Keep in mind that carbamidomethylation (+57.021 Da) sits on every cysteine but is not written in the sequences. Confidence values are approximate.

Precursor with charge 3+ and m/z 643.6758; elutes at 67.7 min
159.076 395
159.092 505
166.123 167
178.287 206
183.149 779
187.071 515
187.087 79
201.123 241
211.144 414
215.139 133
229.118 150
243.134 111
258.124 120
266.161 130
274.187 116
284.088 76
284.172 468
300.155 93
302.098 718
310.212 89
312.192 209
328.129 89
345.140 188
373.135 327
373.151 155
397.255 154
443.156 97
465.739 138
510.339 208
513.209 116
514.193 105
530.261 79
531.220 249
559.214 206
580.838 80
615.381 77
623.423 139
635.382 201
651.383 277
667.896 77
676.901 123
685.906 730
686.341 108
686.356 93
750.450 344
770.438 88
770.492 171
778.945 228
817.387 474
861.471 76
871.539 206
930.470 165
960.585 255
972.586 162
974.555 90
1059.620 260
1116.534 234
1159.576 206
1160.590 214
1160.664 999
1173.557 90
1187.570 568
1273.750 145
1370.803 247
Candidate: GEDAWPITSTTFILIHK
Certainty: high
Modifications: none | Elemental formula: C90H137N21O26 | Theoretical neutral mass: 1928.0044 Da | Share of listed intensity explained: 64% | Bond coverage: 14 of 16 | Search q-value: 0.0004 | From protein: Phosphate-binding protein PstS (pstS, P0AG82) | Location: 271-287 | Protein's organism: Escherichia coli | Observed mass: 1928.006 Da | Stretches of unproven order: G1-E2, H16-K17
What each peak is: 159.08 is a2, 159.09 is imm(W), 183.15 is internal PI-CO, 187.07 is b2, 211.14 is internal PI, 215.14 is internal IT, 258.12 is internal AW, 266.16 is y2-H2O, 284.09 is b3-H2O, 284.17 is y2, 302.10 is b3, 312.19 is internal PIT, 345.14 is a4, 373.14 is b4, 373.15 is internal DAW, 397.26 is y3, 510.34 is y4, 531.22 is a5, 559.21 is b5, 580.84 is y10²⁺, 623.42 is y5, 676.90 is y12-H2O²⁺, 685.91 is y12²⁺, 770.44 is y13-NH3²⁺, 770.49 is y6, 778.95 is y13²⁺, 871.54 is y7, 972.59 is y8, 1059.62 is y9, 1160.66 is y10, 1273.75 is y11, 1370.80 is y12

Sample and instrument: Source organism: Escherichia coli. Enzyme: trypsin. The measurements were made on Orbitrap Fusion Lumos.